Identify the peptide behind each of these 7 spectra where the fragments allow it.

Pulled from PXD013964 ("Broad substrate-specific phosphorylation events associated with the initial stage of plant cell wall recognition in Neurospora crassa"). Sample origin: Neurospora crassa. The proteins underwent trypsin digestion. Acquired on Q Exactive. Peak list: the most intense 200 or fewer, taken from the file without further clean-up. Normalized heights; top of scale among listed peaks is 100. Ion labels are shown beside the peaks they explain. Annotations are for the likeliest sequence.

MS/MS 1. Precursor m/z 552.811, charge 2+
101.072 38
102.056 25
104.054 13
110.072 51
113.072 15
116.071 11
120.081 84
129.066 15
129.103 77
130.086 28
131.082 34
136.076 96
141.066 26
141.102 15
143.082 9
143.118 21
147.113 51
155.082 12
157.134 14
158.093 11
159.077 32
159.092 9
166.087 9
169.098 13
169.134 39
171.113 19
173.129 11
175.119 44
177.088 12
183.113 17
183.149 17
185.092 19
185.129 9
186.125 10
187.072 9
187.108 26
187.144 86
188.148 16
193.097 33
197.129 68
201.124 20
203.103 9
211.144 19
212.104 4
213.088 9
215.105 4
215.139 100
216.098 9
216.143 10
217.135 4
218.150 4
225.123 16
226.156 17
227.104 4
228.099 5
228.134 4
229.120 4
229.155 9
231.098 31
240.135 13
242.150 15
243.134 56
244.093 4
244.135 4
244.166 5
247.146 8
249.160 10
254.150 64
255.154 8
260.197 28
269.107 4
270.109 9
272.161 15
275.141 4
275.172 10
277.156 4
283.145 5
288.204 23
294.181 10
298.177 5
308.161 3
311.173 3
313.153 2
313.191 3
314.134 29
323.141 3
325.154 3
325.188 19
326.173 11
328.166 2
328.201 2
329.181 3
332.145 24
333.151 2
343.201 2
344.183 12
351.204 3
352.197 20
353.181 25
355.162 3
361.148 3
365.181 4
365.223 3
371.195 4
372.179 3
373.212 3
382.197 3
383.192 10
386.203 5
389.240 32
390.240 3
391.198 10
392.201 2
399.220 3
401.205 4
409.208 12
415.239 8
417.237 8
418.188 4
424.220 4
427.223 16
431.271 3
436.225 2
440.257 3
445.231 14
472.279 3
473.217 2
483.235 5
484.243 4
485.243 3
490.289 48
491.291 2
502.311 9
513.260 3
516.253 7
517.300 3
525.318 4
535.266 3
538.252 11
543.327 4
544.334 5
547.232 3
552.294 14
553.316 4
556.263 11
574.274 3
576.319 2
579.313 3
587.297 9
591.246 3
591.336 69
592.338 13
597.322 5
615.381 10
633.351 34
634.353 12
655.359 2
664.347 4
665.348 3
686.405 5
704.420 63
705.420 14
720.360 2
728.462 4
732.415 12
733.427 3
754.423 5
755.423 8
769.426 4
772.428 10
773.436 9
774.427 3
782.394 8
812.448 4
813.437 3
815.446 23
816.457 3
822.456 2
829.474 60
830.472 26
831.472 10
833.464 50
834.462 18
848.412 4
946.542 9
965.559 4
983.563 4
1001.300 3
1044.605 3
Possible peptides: no peptide assigned

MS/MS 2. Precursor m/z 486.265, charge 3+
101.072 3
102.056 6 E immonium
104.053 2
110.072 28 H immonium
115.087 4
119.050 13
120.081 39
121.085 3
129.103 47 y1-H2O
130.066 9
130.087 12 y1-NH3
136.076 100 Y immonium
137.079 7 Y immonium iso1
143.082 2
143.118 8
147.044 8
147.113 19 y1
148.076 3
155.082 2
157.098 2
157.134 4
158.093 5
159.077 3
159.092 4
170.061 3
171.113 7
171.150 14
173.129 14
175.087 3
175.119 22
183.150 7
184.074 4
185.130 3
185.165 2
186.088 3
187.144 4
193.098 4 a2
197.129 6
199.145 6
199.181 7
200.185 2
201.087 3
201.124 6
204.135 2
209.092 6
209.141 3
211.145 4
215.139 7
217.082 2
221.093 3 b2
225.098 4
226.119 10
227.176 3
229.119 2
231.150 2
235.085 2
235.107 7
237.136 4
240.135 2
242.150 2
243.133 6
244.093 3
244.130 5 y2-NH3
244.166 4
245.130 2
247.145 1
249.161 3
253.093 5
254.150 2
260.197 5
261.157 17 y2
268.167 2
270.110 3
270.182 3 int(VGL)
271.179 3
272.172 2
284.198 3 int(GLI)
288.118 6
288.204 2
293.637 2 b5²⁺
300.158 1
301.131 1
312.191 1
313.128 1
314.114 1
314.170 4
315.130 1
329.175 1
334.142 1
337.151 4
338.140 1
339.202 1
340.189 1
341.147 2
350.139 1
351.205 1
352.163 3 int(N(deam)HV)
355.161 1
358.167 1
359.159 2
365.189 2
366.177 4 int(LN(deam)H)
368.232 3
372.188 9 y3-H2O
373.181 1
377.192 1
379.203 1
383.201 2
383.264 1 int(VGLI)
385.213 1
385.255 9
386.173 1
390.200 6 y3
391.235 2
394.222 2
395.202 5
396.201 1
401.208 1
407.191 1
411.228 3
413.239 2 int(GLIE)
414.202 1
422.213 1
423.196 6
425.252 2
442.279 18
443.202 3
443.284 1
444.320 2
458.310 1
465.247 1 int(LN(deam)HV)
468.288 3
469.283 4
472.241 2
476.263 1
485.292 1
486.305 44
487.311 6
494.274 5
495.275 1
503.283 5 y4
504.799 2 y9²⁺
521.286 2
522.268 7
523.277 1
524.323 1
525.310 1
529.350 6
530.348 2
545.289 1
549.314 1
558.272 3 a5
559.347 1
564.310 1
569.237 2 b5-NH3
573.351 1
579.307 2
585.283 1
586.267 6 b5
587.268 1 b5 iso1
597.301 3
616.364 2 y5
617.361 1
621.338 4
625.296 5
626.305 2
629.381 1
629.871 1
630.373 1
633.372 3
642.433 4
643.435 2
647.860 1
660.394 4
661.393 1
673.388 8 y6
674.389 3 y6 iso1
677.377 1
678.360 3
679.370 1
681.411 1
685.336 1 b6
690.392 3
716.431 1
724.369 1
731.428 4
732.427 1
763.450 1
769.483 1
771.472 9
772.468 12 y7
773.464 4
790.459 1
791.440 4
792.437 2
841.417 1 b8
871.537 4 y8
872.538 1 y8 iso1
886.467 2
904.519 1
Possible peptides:
1. YGLN(deam)HVVGLIENK	high

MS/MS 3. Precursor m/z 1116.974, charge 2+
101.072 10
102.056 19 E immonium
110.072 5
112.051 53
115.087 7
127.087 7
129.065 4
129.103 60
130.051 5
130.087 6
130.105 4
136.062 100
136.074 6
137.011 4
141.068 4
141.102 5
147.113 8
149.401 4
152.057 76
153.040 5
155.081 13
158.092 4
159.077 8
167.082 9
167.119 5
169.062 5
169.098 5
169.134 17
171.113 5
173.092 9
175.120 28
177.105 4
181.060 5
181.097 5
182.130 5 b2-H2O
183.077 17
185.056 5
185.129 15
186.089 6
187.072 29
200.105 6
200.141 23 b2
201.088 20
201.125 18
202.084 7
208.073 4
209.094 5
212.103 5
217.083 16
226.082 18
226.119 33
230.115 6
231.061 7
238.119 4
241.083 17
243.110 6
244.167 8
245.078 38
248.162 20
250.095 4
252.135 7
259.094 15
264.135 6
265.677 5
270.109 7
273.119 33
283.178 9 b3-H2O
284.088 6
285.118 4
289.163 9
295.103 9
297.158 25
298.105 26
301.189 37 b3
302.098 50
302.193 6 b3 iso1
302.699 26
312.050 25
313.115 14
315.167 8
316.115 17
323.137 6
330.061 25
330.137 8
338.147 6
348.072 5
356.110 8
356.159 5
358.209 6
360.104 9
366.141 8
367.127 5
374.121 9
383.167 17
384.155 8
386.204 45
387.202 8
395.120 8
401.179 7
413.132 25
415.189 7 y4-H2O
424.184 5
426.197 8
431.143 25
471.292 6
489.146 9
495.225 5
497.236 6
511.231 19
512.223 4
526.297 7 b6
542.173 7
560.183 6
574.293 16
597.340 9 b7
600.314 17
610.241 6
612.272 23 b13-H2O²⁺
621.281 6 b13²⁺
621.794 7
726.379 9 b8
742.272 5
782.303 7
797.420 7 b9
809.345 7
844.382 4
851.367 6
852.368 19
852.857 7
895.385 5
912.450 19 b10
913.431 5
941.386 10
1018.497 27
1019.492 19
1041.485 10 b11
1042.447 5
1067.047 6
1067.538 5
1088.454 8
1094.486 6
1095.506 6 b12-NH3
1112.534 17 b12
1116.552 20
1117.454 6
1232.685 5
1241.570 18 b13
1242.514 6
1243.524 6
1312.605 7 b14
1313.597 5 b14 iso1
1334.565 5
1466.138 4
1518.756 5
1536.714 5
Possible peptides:
1. KATPGAAEADEAEADDEEGEDL	high

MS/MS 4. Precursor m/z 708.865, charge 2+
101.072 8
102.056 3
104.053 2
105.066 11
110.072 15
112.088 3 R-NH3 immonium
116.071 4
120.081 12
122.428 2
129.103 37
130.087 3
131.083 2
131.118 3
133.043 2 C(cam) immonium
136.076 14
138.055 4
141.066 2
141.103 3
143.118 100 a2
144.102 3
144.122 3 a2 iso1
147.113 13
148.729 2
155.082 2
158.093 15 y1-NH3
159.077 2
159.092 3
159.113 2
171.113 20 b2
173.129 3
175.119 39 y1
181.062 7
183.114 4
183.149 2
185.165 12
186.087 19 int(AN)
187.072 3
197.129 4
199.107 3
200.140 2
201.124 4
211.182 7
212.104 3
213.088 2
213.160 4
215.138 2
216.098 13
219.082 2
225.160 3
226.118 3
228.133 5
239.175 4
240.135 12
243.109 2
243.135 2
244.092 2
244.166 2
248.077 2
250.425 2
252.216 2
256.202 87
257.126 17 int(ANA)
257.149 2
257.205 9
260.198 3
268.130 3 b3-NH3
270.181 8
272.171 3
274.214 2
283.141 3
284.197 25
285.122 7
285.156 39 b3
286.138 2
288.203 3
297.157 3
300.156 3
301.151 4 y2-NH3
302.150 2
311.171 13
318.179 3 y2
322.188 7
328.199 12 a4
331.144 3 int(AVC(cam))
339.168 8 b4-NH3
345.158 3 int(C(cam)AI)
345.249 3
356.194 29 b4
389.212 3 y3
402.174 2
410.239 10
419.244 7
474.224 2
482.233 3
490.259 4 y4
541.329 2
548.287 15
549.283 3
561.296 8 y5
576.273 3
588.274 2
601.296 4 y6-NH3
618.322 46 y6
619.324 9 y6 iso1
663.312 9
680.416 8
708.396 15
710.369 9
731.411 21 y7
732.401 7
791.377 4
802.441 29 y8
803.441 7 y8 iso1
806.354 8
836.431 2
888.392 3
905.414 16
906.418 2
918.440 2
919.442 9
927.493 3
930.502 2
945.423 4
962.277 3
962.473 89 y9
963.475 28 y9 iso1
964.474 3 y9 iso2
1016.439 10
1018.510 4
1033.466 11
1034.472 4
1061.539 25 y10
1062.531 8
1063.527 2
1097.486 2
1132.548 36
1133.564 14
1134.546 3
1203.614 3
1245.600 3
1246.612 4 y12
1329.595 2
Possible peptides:
1. VANAVC(cam)AIGATAE(me)R	high

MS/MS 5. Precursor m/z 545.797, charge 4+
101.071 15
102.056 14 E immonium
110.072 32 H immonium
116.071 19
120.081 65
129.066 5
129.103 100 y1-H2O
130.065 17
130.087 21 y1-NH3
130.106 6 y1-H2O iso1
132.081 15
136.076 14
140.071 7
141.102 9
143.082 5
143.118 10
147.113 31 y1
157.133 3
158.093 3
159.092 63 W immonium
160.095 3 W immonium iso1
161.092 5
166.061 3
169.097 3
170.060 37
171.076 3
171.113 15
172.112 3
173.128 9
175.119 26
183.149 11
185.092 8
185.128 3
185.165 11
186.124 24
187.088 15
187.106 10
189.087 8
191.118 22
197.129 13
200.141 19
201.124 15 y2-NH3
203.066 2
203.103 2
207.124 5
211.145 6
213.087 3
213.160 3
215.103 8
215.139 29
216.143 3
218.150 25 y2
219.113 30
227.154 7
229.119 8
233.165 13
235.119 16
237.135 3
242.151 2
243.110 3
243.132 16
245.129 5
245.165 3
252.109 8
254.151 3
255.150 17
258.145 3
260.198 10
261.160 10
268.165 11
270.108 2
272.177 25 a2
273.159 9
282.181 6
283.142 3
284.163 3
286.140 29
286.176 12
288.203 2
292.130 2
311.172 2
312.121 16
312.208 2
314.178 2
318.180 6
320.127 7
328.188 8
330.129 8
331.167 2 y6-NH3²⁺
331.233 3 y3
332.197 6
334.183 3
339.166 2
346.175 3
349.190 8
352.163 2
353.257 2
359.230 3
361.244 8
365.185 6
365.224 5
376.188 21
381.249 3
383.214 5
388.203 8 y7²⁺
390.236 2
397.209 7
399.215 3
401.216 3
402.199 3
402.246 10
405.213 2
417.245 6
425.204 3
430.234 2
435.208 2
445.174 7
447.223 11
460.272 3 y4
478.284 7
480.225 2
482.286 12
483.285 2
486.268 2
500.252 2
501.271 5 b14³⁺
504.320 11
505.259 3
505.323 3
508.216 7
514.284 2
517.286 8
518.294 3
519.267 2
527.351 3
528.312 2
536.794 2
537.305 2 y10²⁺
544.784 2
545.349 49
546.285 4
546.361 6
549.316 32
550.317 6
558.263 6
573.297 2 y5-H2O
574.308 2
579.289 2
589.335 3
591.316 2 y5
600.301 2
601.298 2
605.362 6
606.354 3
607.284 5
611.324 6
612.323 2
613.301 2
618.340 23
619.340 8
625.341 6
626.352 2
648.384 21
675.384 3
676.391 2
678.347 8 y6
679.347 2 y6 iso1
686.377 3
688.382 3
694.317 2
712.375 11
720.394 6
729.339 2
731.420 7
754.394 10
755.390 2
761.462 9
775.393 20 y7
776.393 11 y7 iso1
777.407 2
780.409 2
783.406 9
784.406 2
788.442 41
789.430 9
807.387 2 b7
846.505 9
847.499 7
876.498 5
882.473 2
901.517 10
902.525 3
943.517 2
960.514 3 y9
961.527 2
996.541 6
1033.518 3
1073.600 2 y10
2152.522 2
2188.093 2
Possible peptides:
1. WISDAPHVSILGKPSMELAK selected as M+1	low

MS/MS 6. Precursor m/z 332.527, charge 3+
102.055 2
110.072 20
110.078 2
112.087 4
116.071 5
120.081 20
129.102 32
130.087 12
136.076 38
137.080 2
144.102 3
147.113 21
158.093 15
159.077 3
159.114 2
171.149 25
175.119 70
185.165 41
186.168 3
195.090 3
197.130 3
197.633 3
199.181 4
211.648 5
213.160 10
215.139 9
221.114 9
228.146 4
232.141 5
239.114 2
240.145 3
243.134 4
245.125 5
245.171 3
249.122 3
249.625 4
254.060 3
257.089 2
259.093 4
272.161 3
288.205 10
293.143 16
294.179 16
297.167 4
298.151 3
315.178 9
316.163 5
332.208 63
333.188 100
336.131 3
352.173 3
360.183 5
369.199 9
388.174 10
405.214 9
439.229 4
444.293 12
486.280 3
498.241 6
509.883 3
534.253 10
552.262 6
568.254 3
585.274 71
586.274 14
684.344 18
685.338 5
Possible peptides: unknown

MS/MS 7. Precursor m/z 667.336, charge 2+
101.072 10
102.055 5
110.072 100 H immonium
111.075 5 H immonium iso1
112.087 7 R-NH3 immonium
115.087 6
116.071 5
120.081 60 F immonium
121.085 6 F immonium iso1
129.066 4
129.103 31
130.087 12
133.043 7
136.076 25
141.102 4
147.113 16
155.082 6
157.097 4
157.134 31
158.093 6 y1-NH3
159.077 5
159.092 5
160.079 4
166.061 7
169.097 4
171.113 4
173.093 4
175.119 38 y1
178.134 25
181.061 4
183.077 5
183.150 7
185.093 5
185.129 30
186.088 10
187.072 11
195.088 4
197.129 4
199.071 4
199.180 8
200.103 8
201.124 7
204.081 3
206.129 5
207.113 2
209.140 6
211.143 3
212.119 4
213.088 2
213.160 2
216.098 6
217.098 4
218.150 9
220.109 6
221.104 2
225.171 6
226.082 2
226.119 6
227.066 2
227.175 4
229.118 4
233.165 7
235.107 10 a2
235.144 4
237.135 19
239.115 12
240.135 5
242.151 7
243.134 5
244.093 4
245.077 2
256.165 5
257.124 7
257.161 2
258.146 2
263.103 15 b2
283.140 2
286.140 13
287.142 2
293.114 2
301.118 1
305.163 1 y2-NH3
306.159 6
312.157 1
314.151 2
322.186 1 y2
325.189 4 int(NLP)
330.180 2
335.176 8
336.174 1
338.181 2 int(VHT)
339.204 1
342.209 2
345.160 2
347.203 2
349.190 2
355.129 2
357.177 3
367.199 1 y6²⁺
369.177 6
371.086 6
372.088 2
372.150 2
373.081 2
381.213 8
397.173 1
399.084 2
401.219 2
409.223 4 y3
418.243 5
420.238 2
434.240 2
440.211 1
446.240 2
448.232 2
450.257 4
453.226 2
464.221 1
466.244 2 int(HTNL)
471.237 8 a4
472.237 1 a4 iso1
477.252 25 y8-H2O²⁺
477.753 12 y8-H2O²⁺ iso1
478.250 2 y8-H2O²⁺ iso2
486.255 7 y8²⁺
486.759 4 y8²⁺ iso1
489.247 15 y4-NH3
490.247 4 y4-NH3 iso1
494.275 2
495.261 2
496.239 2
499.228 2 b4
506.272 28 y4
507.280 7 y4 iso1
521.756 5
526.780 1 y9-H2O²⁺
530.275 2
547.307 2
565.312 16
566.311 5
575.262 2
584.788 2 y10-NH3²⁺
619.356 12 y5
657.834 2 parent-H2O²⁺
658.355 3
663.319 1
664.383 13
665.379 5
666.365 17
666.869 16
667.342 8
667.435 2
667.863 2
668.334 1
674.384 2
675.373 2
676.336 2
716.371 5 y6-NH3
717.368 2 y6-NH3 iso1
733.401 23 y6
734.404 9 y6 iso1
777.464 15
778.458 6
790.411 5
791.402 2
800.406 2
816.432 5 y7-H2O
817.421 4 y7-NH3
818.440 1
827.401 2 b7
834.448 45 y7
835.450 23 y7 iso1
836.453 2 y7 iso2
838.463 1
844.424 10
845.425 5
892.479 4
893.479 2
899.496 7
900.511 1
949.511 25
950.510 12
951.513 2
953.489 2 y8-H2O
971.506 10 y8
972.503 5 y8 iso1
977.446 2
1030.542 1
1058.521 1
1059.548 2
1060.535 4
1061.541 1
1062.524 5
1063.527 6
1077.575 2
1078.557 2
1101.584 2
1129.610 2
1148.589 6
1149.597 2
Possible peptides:
1. FDVHTNLPSFR selected as M+1	very high